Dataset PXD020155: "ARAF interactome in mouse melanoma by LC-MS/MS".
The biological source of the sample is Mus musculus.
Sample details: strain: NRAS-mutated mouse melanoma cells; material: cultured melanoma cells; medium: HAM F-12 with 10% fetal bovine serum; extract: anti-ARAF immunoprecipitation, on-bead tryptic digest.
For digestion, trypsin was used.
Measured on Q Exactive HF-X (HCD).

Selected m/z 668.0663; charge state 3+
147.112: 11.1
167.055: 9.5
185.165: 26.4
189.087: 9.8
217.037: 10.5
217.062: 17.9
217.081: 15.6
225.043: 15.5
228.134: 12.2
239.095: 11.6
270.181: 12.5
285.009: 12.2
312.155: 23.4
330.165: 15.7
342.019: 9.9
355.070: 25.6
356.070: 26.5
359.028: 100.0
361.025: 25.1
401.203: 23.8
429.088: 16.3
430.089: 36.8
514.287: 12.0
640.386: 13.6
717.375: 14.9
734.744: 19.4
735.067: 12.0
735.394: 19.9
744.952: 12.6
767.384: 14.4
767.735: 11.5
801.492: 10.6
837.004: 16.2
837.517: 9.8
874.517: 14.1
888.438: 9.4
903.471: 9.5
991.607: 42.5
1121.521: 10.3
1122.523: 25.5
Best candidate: DTLALLQKQPPQRPVAKV (0.90)
Elemental formula: C90H156N26O25 | Error: +1.8 ppm | Explained intensity: 24% | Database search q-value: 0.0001 | Species: Mus musculus | Measured neutral mass: 2001.177 Da | Order not shown by the fragments: D1-T2, L6-Q9, P10-V18
Marked peaks:
147.112: 11.1 ?
167.055: 9.5 ?
185.165: 26.4 ?
189.087: 9.8 a2
217.037: 10.5 ?
217.062: 17.9 ?
217.081: 15.6 b2
225.043: 15.5 ?
228.134: 12.2 ?
239.095: 11.6 ?
270.181: 12.5 ?
285.009: 12.2 ?
312.155: 23.4 b3-H2O
330.165: 15.7 b3
342.019: 9.9 ?
355.070: 25.6 ?
356.070: 26.5 ?
359.028: 100.0 ?
361.025: 25.1 ?
401.203: 23.8 b4
429.088: 16.3 ?
430.089: 36.8 ?
514.287: 12.0 b5
640.386: 13.6 ?
717.375: 14.9 ?
734.744: 19.4 ?
735.067: 12.0 ?
735.394: 19.9 ?
744.952: 12.6 y13++
767.384: 14.4 ?
767.735: 11.5 ?
801.492: 10.6 y14++
837.004: 16.2 y15++
837.517: 9.8 ?
874.517: 14.1 ?
888.438: 9.4 ?
903.471: 9.5 ?
991.607: 42.5 y9
1121.521: 10.3 ?
1122.523: 25.5 ?